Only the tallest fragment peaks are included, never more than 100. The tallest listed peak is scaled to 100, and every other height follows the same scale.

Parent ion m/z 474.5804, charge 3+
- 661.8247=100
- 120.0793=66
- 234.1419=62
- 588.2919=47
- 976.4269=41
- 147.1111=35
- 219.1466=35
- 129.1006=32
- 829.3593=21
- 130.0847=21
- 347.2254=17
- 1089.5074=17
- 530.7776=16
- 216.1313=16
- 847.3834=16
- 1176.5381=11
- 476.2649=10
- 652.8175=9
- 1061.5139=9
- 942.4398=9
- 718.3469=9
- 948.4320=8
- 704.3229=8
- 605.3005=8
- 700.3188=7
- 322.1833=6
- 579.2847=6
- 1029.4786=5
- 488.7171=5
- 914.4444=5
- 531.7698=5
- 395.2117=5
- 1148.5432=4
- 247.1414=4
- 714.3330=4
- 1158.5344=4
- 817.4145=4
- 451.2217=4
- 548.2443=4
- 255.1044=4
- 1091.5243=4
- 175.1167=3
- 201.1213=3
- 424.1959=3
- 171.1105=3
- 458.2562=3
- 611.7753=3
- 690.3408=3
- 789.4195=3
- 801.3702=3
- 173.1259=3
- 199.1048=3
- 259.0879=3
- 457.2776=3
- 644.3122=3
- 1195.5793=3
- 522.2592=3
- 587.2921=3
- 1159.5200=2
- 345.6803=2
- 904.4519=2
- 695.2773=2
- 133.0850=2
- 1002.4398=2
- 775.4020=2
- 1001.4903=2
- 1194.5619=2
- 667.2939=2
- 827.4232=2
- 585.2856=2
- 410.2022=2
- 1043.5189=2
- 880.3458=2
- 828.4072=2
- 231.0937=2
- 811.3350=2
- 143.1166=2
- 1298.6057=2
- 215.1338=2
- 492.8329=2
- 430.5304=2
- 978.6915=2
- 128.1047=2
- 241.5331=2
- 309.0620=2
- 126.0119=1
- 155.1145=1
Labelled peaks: 120.0793 is Imm-F, 129.1006 is y1-H2O, 130.0847 is y1-NH3, 143.1166 is internal-GL-CO, 147.1111 is y1, 171.1105 is internal-GL, 173.1259 is internal-LS-CO, 201.1213 is internal-LS, 216.1313 is y2-H2O, 219.1466 is a2, 231.0937 is internal-EE-CO, 234.1419 is y2, 247.1414 is b2, 259.0879 is internal-EE, 347.2254 is y3, 458.2562 is y4-H2O, 476.2649 is y4, 530.7776 is y9++, 579.2847 is y10-H2O++, 587.2921 is y5-H2O, 588.2919 is y10++, 652.8175 is y11-H2O++, 661.8247 is y11++, 704.3229 is b6, 789.4195 is a7, 817.4145 is b7, 904.4519 is y8, 1043.5189 is y9-NH3
Proposed sequence: VFDREGLEELSK
Estimated probability: 0.99
Calculated mass: 1420.7198 Da; Mass error: -0.3 ppm; Bonds covered: 10 of 11; Precursor neutral mass: 1420.719 Da; Order not fixed by the main ion series: E5-G6

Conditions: Experimental condition: organism: Nicotiana benthamiana. enzyme=trypsin. Fragment spectra were generated by HCD and measured on Orbitrap Exploris 480.